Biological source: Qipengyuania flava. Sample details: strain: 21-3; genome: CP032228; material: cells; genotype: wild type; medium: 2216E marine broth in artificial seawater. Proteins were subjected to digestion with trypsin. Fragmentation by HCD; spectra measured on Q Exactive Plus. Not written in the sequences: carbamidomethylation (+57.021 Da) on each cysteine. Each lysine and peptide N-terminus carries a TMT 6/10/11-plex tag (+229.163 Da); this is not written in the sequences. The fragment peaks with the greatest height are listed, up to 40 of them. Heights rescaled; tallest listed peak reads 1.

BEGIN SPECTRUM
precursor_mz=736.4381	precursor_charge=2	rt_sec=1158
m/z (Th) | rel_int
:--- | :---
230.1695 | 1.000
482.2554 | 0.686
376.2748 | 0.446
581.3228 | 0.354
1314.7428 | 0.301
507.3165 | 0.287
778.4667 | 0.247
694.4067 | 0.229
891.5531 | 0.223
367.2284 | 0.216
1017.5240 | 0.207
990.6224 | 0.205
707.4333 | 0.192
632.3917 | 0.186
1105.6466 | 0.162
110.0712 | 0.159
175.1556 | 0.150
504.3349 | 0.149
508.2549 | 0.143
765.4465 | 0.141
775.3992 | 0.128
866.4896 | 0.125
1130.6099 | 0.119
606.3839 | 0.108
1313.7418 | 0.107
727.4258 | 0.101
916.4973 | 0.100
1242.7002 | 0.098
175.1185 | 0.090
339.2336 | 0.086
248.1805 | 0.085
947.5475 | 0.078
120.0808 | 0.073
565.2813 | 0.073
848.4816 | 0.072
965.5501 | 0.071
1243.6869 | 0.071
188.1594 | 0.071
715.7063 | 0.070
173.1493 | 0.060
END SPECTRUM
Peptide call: HDVLATVMK - 99%
Precursor error: -1.2 ppm
Backbone bonds with an ion: 8 of 8
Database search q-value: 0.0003
Interpreted peaks:
  230.1695 cleaved tag
  482.2554 b2
  376.2748 y1
  581.3228 b3
  507.3165 y2
  778.4667 y5
  694.4067 b4
  891.5531 y6
  367.2284 b1
  990.6224 y7
  707.4333 y4
  1105.6466 y8
  110.0712 H immonium
  765.4465 b5
  866.4896 b6
  606.3839 y3
  727.4258 parent-H2O 2+
  339.2336 a1
  947.5475 b7-H2O
  848.4816 b6-H2O
  965.5501 b7